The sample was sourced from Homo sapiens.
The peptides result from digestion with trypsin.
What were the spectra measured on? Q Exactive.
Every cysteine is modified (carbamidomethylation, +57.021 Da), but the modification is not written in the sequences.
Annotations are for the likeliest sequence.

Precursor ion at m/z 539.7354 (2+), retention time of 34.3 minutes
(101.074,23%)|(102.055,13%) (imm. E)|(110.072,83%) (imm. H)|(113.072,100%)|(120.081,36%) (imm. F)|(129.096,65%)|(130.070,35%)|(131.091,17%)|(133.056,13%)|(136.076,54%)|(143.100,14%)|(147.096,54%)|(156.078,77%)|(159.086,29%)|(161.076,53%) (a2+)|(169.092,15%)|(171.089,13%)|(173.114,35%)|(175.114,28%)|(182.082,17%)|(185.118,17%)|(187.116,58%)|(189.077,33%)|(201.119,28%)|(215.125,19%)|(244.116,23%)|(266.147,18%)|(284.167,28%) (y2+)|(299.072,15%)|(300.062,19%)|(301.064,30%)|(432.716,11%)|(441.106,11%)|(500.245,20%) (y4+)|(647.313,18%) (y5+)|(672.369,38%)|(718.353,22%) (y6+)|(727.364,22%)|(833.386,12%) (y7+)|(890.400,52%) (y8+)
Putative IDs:
1. GMGDAFSEHK 99%
Modifications: none
Monoisotopic mass: 1077.4549 Da
Precursor mass error: +1.2 ppm
Bonds covered: 6 of 9
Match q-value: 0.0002
Organism: Homo sapiens
Termini: one end was not made by the enzyme
Stretches of unproven order: G1-M2, S7-E8, H9-K10